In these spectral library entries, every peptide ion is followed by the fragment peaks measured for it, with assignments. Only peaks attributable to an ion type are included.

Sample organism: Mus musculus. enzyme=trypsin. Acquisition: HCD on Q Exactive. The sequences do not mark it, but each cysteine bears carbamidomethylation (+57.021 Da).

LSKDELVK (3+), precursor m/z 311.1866
72.081 16 immonium V
84.045 1 immonium E-H2O
84.081 38 immonium K-NH3
86.097 100 immonium L/I
101.108 1 immonium K
129.102 74 y1-H2O
130.086 22 y1-NH3
147.112 27 y1
173.128 2 a2
198.123 3 int. SK-H2O
216.134 6 int. SK
217.082 1 int. DE-CO
228.171 2 y2-H2O
243.134 1 int. EL
244.128 1 int. KD
245.077 10 int. DE
246.181 11 y2
313.151 2 int. SKD-H2O
331.160 3 int. SKD
357.705 3 y6-NH3++
358.160 13 int. DEL
359.265 3 y3
366.218 3 y6++
409.734 6 y7++
457.228 2 int. DELV
460.203 3 int. SKDE
470.297 2 y4-H2O
486.255 1 int. KDEL
488.308 3 y4
545.293 2 a5
555.277 1 b5-H2O
573.288 4 b5
585.324 1 y5-H2O
603.334 21 y5
731.431 1 y6
How sure: 99%